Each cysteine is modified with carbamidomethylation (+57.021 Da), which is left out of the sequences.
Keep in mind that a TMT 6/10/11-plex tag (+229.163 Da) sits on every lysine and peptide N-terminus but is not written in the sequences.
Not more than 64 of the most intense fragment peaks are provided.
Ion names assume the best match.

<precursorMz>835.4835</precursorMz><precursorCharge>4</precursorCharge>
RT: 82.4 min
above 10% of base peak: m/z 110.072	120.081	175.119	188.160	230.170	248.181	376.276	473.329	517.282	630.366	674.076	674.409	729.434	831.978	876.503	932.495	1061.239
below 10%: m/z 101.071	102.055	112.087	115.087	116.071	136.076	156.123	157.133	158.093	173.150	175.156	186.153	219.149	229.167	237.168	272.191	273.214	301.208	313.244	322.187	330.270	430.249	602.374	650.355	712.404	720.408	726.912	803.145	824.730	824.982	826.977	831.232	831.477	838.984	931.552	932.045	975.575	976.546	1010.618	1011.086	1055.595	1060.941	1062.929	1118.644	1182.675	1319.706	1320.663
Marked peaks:
175.119	y1 +R
322.187	y2 +F
932.495	y8
726.912	y10 2+ +YK
831.978	y12 2+ +PI
1010.618	y13 2+ +K
674.076	y13 3+
1118.644	y15 2+ +TD
1182.675	y16 2+ +Q
301.208	b1 +A
430.249	b2 +E
517.282	b3 +S
630.366	b4 +L
729.434	b5 +V
876.503	b6 +F
975.575	b7 +V
1319.706	b10 +QTD
838.984	b11 2+ +K
803.145	b15 3+
1055.595	b22 3+
158.093	y1-NH3
273.214	a1
602.374	a4
831.232	prec-NH3 4+
101.071	Imm-Q
102.055	Imm-E
112.087	Imm-R-NH3
120.081	Imm-F
136.076	Imm-Y
230.170	cleaved tag
674.409	y13 3+ iso1
831.477	prec-NH3 4+ iso1
Candidate: AESLVFVQTDKPIYKPGQTVQFR
Chance of being right: 99%
Modified residues: only the fixed ones
Formula: C146[13C]12H251N34[15N]3O41
Precursor error: +1.3 ppm
Cleavages seen: 14 of 22
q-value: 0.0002
Protein match: Pregnancy zone protein (LOC506828, F1MJK3)

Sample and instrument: The sample under study is from Bos taurus. Experimental condition: material: serum. Protease used: trypsin. MS/MS acquired on Q Exactive.